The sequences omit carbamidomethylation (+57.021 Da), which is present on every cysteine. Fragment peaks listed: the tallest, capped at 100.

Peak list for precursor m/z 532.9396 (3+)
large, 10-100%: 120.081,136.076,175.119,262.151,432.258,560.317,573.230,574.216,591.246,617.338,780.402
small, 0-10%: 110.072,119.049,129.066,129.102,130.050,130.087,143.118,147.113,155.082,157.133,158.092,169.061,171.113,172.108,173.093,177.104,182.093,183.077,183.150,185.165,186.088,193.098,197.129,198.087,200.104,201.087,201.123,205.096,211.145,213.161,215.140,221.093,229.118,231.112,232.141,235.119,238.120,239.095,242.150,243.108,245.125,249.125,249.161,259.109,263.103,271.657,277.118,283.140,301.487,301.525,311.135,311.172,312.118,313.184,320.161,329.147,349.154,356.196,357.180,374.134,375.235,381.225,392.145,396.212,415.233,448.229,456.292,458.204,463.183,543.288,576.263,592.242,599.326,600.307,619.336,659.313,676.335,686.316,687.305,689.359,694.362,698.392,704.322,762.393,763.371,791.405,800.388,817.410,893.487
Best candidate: QAEFDILYGQGISR (firm)
Elemental formula: C71H109N19O23; Theoretical neutral mass: 1595.7944 Da; Precursor error: +1.6 ppm; Matched intensity: 79%; Cleavages seen: 11 of 13; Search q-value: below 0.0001; From protein: Protein RecA (recA, A0ABY6IDK2); Order taken from the database: Q1-A2, F4-D5
Fragment ions: 175.119 y1; 262.151 y2; 375.235 y3; 432.258 y4; 560.317 y5; 617.338 y6; 780.402 y7; 893.487 y8; 200.104 b2; 329.147 b3; 591.246 b5; 704.322 b6; 817.410 b7; 158.092 y1-NH3; 245.125 y2-NH3; 415.233 y4-NH3; 543.288 y5-NH3; 271.657 y5-H2O(2+); 599.326 y6-H2O; 600.307 y6-NH3; 762.393 y7-H2O; 763.371 y7-NH3; 182.093 b2-H2O; 183.077 b2-NH3; 311.135 b3-H2O; 312.118 b3-NH3; 458.204 b4-H2O; 573.230 b5-H2O; 574.216 b5-NH3; 686.316 b6-H2O; 687.305 b6-NH3; 800.388 b7-NH3; 172.108 a2; 676.335 a6; 143.118 internal GI-CO; 171.113 internal GI; 173.093 internal AE-CO; 186.088 internal GQ; 193.098 internal YG-CO; 201.087 internal AE; 201.123 internal IS; 221.093 internal YG; 229.118 internal DI; 243.108 internal GQG; 249.125 internal EF-CO; 259.109 internal EF-H2O; 263.103 internal FD; 277.118 internal EF; 349.154 internal YGQ; 356.196 internal GQGI; 374.134 internal EFD-H2O; 392.145 internal EFD; 463.183 internal AEFD; 120.081 immonium F; 136.076 immonium Y

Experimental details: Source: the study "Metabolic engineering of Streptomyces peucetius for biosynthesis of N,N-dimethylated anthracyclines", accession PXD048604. The biological material was derived from Streptomyces peucetius subsp. caesius. Protein cleavage by trypsin. Acquired on Q Exactive HF with HCD.